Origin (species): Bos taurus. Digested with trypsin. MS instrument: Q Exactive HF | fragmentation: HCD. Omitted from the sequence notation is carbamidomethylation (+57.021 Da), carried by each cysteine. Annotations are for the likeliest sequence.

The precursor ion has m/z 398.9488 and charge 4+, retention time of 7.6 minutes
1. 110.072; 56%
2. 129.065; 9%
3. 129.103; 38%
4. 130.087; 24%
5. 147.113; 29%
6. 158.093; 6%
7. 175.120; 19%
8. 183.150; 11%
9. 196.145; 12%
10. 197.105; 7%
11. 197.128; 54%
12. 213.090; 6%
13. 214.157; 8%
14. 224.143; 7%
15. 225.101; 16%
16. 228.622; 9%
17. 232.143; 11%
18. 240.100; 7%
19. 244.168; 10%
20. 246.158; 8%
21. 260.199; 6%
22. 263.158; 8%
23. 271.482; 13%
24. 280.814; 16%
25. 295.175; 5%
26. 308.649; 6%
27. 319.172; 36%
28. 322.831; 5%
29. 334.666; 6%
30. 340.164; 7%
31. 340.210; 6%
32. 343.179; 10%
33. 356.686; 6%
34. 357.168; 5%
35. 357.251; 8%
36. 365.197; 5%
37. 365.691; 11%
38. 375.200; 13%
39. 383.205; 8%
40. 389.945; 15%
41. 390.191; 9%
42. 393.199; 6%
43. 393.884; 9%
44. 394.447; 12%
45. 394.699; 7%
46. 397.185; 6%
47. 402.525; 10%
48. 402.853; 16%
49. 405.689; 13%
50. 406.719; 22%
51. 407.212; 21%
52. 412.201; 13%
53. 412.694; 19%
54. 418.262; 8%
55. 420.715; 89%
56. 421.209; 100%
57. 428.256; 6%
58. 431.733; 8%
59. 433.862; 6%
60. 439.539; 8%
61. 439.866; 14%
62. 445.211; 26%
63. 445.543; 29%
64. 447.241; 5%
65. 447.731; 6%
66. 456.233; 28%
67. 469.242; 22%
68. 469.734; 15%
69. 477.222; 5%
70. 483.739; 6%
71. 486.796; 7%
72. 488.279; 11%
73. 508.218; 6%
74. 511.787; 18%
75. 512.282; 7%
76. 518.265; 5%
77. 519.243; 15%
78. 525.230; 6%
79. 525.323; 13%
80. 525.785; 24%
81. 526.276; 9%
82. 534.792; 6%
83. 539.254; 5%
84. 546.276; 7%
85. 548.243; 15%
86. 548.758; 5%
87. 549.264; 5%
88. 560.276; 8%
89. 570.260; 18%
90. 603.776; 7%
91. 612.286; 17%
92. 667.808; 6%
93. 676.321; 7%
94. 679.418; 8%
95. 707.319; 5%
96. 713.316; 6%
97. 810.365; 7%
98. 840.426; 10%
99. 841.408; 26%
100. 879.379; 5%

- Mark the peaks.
  - imm H, 110.072
- y1-NH3, 158.093
- y1, 175.120
- a2, 214.157
- b2-H2O, 224.143
- y4^2, 228.622
- y2, 232.143
- y3, 319.172
- y8^3, 322.831
- b6-H2O^2, 383.205
- precursor-H2O^4, 394.447
- precursor-NH3^4, 394.699
- y7^2, 405.689
- b7-H2O^2, 431.733
- y4, 456.233
- y8^2, 483.739
- y9-H2O^2, 539.254
- b9-H2O^2, 560.276
- y10-NH3^2, 603.776
- y10^2, 612.286
- y11-NH3^2, 667.808
- y11^2, 676.321
- y6, 713.316
- y7, 810.365

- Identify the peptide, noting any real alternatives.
  QIQQERPPCHSGR
Match confidence: confident

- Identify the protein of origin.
  Repetin (RPTN, A0A3Q1M4I0), residues 848 to 860.

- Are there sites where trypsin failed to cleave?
  No site was missed.